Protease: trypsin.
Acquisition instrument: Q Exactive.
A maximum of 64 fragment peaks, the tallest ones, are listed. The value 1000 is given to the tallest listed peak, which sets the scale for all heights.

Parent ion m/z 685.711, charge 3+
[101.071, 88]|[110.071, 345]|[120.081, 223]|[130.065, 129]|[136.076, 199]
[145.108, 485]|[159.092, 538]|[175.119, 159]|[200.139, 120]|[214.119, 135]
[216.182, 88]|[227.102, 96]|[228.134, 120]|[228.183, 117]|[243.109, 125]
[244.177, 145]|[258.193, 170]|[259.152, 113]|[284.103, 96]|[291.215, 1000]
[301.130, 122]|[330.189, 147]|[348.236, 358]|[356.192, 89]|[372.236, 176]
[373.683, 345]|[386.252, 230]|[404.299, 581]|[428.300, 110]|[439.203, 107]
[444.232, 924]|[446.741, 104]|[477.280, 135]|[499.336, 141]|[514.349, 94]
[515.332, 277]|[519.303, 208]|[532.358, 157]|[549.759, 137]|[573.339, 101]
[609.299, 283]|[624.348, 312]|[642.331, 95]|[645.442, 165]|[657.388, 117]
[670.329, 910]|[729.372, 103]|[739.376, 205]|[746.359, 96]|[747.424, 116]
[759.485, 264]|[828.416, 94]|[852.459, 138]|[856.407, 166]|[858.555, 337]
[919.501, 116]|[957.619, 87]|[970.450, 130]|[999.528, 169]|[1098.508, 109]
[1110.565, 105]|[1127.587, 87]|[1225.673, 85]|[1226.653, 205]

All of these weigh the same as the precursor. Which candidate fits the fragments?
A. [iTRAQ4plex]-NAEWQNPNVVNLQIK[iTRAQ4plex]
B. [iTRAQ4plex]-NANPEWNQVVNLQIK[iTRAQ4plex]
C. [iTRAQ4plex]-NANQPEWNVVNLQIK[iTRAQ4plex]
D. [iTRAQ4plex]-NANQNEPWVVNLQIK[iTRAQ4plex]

B ([iTRAQ4plex]-NANPEWNQVVNLQIK[iTRAQ4plex]). The b and y ions that match come to 10 for A, 14 for B, 11 for C and 11 for D.

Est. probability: 0.99
What each peak is: 101.07 [immonium Q] | 145.11 [whole tag] | 159.09 [immonium W] | 200.14 [QV-CO internal] | 214.12 [VN internal] | 227.10 [PE internal] | 228.13 [QV internal] | 243.11 [NQ internal] | 259.15 [b1] | 291.22 [y1] | 301.13 [WN internal] | 330.19 [b2] | 356.19 [NLQ internal] | 404.30 [y2] | 444.23 [b3] | 514.35 [y3-H2O] | 515.33 [y3-NH3] | 532.36 [y3] | 642.33 [a5] | 645.44 [y4] | 670.33 [b5] | 759.49 [y5] | 828.42 [a6] | 856.41 [b6] | 858.56 [y6] | 957.62 [y7] | 970.45 [b7] | 1098.51 [b8]